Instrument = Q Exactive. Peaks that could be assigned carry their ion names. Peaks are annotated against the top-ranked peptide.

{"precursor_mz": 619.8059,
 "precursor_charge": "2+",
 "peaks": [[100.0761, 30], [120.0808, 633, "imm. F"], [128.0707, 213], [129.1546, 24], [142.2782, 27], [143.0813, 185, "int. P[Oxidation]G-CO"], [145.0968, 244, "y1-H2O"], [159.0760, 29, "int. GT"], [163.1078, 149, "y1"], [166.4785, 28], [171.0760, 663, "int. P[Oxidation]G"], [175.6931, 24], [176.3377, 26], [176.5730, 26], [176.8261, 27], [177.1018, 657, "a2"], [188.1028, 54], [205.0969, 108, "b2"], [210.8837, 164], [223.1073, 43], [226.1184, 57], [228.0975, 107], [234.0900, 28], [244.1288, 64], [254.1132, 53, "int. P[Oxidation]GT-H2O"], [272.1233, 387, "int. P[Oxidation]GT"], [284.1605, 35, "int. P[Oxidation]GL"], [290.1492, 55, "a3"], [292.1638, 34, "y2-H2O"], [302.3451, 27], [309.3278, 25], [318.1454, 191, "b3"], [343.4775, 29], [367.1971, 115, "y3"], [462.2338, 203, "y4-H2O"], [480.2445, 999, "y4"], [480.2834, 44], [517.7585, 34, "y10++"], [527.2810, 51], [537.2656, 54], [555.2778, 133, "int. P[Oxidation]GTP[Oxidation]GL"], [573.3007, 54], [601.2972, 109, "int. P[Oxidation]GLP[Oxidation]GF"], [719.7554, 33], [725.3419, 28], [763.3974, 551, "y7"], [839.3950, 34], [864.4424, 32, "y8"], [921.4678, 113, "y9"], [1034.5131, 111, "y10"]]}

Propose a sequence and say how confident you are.
GFP[Oxidation]GTP[Oxidation]GLP[Oxidation]GFK[Oxidation], 99%

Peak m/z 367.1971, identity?
Peak at m/z 367.1971, assigned y3: the last 3 residues (GFK), charge 1+.

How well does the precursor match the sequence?
By calculation the m/z is 619.8062, which means an error of -0.5 ppm.